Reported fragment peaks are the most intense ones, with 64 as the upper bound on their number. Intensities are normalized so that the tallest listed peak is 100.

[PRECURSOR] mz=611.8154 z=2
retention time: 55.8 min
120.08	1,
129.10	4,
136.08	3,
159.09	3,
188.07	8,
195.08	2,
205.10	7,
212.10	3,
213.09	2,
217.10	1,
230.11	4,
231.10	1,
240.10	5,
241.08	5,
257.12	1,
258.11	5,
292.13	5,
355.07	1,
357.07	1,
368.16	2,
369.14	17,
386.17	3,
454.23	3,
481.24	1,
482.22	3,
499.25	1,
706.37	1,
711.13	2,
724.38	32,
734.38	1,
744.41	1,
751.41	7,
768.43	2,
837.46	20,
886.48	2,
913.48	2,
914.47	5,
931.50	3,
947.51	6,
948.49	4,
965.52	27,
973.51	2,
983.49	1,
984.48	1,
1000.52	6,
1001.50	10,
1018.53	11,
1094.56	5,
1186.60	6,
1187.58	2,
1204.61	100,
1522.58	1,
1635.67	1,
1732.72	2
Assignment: QEQILRYSW [99%]
Elemental formula: C56H83N15O16
Calculated mass: 1221.6142 Da
Share of listed intensity explained: 58%
Cleavages seen: 7 of 8
Protein: Programmed cell death protein 2-like (PDCD2L, Q9BRP1)
Residues whose order the peaks leave open: L5-R6
Ions assigned: {"y5": 724.38, "y7": 965.52, "y6": 837.46, "b3-NH3": 369.14, "b8": 1018.53, "b8-NH3": 1001.50, "b6-NH3": 751.41, "y1": 205.10, "y7-H2O": 947.51, "b8-H2O": 1000.52, "y2": 292.13, "y8": 1094.56, "b7-NH3": 914.47, "b2-H2O": 240.10, "b2-NH3": 241.08, "b2": 258.11, "y7-NH3": 948.49, "a2": 230.11, "b4-NH3": 482.22, "imm Y": 136.08, "b3": 386.17, "imm W": 159.09, "b7": 931.50, "b6": 768.43, "b3-H2O": 368.16, "b7-H2O": 913.48, "y5-H2O": 706.37, "b4": 499.25, "b4-H2O": 481.24}

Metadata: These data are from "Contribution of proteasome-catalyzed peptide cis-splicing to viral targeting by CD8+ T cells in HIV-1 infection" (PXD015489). Sample species: Homo sapiens. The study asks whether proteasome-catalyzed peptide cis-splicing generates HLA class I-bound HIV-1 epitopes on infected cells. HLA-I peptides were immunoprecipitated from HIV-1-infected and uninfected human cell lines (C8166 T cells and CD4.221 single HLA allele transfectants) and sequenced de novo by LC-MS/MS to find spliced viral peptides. Conditions of this sample: strain: C8166; material: T cell line cells; treatment: uninfected; extract: HLA class I-bound peptides (W6/32 immunoprecipitation). Protease: none. The measurements were made on Orbitrap Fusion Lumos.